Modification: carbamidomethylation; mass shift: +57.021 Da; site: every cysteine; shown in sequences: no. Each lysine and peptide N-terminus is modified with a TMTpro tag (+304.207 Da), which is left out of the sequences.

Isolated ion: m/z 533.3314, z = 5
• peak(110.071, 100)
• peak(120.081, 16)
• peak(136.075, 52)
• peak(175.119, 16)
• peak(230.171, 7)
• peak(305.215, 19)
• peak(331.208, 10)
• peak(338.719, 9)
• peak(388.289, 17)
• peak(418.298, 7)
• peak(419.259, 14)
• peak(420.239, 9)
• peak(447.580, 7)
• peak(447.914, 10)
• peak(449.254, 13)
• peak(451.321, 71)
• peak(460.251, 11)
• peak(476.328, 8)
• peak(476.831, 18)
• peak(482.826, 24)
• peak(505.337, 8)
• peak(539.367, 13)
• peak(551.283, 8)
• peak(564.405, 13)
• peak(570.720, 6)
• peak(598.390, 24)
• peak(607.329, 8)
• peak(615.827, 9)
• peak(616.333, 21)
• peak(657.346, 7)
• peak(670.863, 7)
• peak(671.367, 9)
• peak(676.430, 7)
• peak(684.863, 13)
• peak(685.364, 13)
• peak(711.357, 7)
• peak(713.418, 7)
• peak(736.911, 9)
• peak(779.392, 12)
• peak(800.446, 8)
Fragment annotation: 175.119 y1 +R; 331.208 y3 +GV; 460.251 y4 +E; 711.357 y6 +NH; 736.911 y10++; 419.259 b1 +N; 482.826 b3++ +IK; 539.367 b4++ +I; 570.720 b7+++ +ISK; 110.071 imm H; 305.215 whole tag
Hits:
  NIKIISKIENHEGVR (secure)
Theoretical neutral mass: 2661.6112 Da
Bond coverage: 9 of 14
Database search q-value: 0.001
Taxon: Homo sapiens
Measured neutral mass: 2661.621 Da

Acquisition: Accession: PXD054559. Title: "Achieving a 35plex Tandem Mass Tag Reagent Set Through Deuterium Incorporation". Taxon: Homo sapiens. Recorded for this sample: material: cells. Peptides were generated by digestion with trypsin. The peptide ions were fragmented by HCD.